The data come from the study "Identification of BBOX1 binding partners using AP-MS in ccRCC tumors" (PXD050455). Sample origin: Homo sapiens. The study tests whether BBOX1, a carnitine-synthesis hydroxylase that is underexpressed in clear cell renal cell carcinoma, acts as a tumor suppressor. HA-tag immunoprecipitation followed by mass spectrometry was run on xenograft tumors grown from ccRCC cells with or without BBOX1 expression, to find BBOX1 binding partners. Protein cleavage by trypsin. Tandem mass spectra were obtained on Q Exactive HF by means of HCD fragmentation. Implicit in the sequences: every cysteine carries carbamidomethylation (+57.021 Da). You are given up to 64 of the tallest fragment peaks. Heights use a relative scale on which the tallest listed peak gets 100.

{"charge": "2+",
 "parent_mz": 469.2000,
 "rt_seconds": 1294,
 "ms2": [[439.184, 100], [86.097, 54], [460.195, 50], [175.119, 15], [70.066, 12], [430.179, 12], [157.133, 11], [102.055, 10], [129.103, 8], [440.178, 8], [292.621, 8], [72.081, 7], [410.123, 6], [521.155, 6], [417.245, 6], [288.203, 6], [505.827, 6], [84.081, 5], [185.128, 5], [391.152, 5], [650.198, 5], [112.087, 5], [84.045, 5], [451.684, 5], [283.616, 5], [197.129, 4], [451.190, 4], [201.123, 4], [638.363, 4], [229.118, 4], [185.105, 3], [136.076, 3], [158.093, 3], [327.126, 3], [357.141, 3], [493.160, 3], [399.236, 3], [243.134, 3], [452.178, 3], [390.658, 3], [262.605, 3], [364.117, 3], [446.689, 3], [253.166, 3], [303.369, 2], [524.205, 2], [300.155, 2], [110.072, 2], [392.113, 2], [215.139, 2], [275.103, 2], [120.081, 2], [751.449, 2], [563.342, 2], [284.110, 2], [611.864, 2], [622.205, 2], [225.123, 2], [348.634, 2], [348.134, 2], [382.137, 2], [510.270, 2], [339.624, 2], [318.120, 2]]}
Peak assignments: {"y1 +R": 175.12, "y2 +I": 288.20, "y3 +E": 417.25, "b3 +EDM[Oxidation]": 392.11, "b4 +E": 521.16, "b5 +E": 650.20, "y1-NH3": 158.09, "y3-H2O": 399.24, "a1": 102.06, "a3": 364.12, "a4": 493.16, "a5": 622.21, "p-H2O 2+": 460.20, "imm(E-H2O)": 84.05, "imm(L/I)": 86.10, "imm(R-NH3)": 112.09}
Shortlist:
  EDM[Oxidation]EEIR [very likely]
Elemental formula: C36H60N10O17S
Monoisotopic mass: 936.3859 Da
Mass error: -0.4 ppm
Bond coverage: 4 of 6
Order taken from the database: E1-M3